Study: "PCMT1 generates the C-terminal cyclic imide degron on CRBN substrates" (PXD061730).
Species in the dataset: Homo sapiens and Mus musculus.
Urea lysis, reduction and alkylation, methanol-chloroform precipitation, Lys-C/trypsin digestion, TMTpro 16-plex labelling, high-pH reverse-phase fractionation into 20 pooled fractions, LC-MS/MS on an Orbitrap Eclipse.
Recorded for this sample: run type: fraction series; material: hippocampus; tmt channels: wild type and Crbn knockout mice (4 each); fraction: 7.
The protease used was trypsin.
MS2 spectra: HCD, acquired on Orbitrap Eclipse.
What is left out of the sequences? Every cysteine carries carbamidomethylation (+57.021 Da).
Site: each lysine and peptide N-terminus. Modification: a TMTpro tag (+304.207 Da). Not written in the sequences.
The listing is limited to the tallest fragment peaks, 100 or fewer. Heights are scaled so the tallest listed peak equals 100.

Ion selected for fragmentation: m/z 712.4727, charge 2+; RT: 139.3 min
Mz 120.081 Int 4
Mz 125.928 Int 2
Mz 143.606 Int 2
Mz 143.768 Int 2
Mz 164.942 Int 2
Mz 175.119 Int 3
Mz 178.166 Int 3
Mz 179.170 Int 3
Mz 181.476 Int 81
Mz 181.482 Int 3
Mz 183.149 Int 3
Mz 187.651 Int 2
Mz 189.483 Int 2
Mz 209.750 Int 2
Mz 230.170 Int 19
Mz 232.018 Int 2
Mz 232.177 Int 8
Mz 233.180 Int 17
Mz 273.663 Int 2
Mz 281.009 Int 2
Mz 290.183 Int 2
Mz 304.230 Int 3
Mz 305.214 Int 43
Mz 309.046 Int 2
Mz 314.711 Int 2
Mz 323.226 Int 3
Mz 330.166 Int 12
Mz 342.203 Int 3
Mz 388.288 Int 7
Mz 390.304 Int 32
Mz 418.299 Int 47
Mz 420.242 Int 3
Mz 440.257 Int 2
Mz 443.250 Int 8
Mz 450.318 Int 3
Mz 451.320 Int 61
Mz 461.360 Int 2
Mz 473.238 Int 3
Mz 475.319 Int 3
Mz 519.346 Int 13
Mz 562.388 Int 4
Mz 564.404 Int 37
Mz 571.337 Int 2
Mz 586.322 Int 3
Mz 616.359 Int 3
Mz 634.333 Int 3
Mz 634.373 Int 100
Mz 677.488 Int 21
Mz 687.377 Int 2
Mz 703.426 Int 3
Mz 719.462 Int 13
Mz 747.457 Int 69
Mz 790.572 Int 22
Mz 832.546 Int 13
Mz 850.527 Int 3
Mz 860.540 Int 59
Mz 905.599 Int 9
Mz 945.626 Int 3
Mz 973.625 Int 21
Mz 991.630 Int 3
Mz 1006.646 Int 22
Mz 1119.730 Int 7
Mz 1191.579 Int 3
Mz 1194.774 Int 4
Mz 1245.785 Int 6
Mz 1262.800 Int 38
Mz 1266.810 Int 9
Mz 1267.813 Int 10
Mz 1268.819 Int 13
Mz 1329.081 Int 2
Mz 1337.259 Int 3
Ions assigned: 305.214 [whole tag]; 330.166 [internal TDL]; 342.203 [internal DLL]; 390.304 [a1]; 418.299 [b1]; 443.250 [internal TDLL]; 451.320 [y1]; 519.346 [b2]; 564.404 [y2]; 616.359 [b3-H2O]; 634.373 [b3]; 677.488 [y3]; 719.462 [a4]; 747.457 [b4]; 790.572 [y4]; 832.546 [a5]; 860.540 [b5]; 905.599 [y5]; 945.626 [a6]; 973.625 [b6]; 1006.646 [y6]
Candidate: LTDLLIK
ID confidence: 0.90
Alternative assignments: none
Modified residues: only the fixed ones | Molecular formula: C54[13C]14H120N10[15N]4O17 | Error: +0.1 ppm | Share of listed intensity explained: 66% | Backbone bonds with an ion: 6 of 6 | Observed mass: 1422.931 Da